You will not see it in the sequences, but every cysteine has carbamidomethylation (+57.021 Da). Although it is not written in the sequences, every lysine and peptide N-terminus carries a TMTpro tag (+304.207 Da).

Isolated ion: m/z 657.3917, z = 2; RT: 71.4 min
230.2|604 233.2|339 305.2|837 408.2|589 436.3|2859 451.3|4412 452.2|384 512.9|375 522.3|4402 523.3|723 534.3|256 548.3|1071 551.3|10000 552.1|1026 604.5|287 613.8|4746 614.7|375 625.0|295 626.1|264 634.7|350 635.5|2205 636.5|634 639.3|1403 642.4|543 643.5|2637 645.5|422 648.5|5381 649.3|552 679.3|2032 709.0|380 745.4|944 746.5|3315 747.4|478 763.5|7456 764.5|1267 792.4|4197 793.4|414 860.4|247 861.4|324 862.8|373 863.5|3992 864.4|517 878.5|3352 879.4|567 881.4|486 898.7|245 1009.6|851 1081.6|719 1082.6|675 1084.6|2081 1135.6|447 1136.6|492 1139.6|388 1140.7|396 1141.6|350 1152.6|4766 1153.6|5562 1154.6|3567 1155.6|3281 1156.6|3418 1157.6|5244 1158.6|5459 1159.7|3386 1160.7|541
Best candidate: MDGALAK
Confidence: fairly confident, 95%
Mods: only the fixed ones
Molecular formula: C45[13C]14H102N10[15N]4O16S
Matched intensity: 47%
Backbone bonds with an ion: 5 of 6
Species: Rattus norvegicus
Neutral mass: 1312.769 Da
Peak identities:
a1	408.2
b1	436.3
y1	451.3
y1 M+1	452.2
y2	522.3
b2	551.3
b2 M+1	552.1
y3	635.5
y3 M+1	636.5
precursor-H2O++	648.5
b4	679.3
y5	763.5
y5 M+1	764.5
b5	792.4
b5 M+1	793.4
y6-H2O	860.4
y6-NH3	861.4
b6	863.5
b6 M+1	864.4
y6	878.5
y6 M+1	879.4

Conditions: Sampled organism(s): Rattus norvegicus. The sample: strain: Sprague Dawley; material: supraoptic nucleus (neuronal cell bodies); group: treatments mixed within TMT plex: control and 48 h water deprivation; fraction: 12. Cleaved with trypsin. How were the spectra acquired? On Orbitrap Fusion Lumos, using CID. Fragment masses are of low resolution, good to about 0.5 m/z.